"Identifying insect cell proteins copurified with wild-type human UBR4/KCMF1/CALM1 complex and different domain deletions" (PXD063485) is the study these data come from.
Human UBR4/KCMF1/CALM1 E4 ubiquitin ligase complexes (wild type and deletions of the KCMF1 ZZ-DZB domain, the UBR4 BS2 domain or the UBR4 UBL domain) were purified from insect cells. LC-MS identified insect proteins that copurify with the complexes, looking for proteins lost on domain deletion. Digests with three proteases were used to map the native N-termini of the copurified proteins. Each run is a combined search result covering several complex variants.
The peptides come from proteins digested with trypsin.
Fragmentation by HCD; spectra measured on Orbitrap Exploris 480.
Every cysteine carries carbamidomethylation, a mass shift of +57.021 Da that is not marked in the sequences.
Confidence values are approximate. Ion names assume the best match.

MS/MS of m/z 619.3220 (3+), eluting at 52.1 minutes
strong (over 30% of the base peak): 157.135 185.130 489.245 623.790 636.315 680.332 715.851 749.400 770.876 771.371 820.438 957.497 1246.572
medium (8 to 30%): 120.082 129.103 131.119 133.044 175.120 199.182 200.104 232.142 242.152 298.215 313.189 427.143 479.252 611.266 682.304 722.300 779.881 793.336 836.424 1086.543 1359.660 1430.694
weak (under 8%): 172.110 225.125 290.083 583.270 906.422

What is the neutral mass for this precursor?
1854.944 Da, where the mass equals 3 times (m/z − 1.00728).

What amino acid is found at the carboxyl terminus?
It is arginine (R).

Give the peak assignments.
120.08 is Imm-F, 133.04 is Imm-C(cam), 157.14 is a2, 172.11 is int. QA-CO, 175.12 is y1, 185.13 is b2, 200.10 is int. QA, 232.14 is y2, 242.15 is int. IQ, 290.08 is int. CE, 298.22 is b3, 313.19 is int. IQA, 427.14 is int. CEH, 479.25 is y9^2+, 489.25 is y5, 623.79 is y11^2+, 636.32 is y6, 680.33 is y12^2+, 715.85 is y13^2+, 749.40 is y7, 770.88 is y14-H2O^2+, 771.37 is y14-NH3^2+, 779.88 is y14^2+, 820.44 is y8, 836.42 is y15^2+, 957.50 is y9, 1086.54 is y10, 1246.57 is y11, 1359.66 is y12, 1430.69 is y13

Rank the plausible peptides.
ALIQAICEHALFGAEGR (confidence 99%)

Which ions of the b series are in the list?
b2 and b3.